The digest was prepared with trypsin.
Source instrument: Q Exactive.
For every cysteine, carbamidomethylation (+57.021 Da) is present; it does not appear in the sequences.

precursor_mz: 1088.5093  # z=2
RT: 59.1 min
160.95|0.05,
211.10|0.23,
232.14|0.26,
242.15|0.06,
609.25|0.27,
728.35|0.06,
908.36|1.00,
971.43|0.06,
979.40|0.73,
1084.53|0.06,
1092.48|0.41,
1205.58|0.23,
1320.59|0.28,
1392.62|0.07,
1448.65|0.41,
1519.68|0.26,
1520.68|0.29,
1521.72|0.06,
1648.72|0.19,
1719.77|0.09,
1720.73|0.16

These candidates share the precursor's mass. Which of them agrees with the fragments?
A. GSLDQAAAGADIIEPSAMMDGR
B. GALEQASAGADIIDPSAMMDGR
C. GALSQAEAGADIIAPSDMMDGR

Choose C, GALSQAEAGADIIAPSDMMDGR.

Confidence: 99%
Fragment annotation: y2+ at 232.14 | y5+ at 609.25 | y8+ at 908.36 | y9+ at 979.40 | y10+ at 1092.48 | y11+ at 1205.58 | y12+ at 1320.59 | y14+ at 1448.65 | y15+ at 1519.68 | y16+ at 1648.72 | y17+ at 1719.77 | b3+ at 242.15 | b8+ at 728.35 | b11+ at 971.43 | b12+ at 1084.53 | y15+ isotope at 1520.68